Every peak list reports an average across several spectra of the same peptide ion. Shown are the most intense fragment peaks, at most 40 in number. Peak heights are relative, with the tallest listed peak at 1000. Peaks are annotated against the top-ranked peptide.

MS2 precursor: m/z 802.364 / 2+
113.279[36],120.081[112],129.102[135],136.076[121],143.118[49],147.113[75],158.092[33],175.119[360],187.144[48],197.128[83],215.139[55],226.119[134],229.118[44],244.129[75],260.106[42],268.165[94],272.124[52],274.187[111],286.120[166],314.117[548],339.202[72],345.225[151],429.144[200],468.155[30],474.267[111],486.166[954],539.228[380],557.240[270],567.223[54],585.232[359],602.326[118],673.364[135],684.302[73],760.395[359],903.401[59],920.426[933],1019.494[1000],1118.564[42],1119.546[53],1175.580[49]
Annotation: 175.119 y(1), 274.187 y(2), 345.225 y(3), 474.267 y(4), 602.326 y(5), 673.364 y(6), 760.395 y(7), 920.426 y(8), 1019.494 y(9), 1118.564 y(10), 1175.580 y(11), 314.117 b(3), 429.144 b(4), 486.166 b(5), 585.232 b(6), 684.302 b(7), 158.092 y(1)-NH3, 903.401 y(8)-NH3, 468.155 b(5)-H2O, 567.223 b(6)-H2O, 286.120 a(3), 557.240 a(6), 229.118 int LD, 260.106 int VC(cam), 272.124 int DGV
Call: C(pyrocam)GLDGVVC(cam)SAQEAVR 0.99
Modifications: cyclised carbamidomethylation on C1 and carbamidomethylation on C8
Monoisotopic mass: 1602.7130 Da
Matched intensity: 80%
Protein match: Orotidine 5'-phosphate decarboxylase (pyrF, P08244)
Residues: 161-175
Protein's organism: Escherichia coli

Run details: Material from Escherichia coli was analysed. Fragmentation was done with HCD.